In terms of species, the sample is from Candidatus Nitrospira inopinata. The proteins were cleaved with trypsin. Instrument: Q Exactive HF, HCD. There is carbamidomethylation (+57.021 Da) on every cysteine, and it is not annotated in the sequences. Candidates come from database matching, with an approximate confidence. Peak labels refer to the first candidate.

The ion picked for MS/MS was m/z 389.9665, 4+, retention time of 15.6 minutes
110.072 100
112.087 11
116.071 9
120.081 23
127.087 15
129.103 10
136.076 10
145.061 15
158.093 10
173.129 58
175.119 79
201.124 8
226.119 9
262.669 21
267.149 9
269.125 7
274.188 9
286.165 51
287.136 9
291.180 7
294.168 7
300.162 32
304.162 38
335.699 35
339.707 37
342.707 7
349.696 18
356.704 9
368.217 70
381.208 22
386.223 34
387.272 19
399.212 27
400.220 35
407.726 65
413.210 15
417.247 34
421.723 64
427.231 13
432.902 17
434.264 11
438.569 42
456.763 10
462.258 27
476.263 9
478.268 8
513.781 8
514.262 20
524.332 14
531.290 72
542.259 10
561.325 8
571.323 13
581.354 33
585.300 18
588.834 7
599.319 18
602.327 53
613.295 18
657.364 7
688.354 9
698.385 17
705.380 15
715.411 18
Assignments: 175.119 (y1 +R) | 304.162 (y2 +E) | 417.247 (y3 +L) | 531.290 (y4 +N) | 602.327 (y5 +A) | 715.411 (y6 +L) | 462.258 (y8(2+) +AH) | 588.834 (y10(2+) +RP) | 657.364 (y11(2+) +H) | 145.061 (b1 +[+43.0058]-T) | 705.380 (b6) | 421.723 (b7(2+) +H) | 478.268 (b8(2+) +L) | 513.781 (b9(2+) +A) | 158.093 (y1-NH3) | 287.136 (y2-NH3) | 400.220 (y3-NH3) | 514.262 (y4-NH3) | 585.300 (y5-NH3) | 698.385 (y6-NH3) | 349.696 (y6-NH3(2+)) | 226.119 (b2-H2O) | 688.354 (b6-NH3) | 413.210 (b7-NH3(2+)) | 294.168 (int. HR) | 110.072 (imm. H) | 112.087 (imm. R-NH3)
ID: [+43.0058]-TVHRPAHLANLER
Estimated confidence: 0.85
Mods: carbamylation on the N-terminus | Formula: C66H109N25O19 | Theoretical neutral mass: 1555.8332 Da | Bonds covered: 11 of 12 | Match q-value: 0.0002 | Organism: Candidatus Nitrospira | Residues the ladder does not order: R4-P5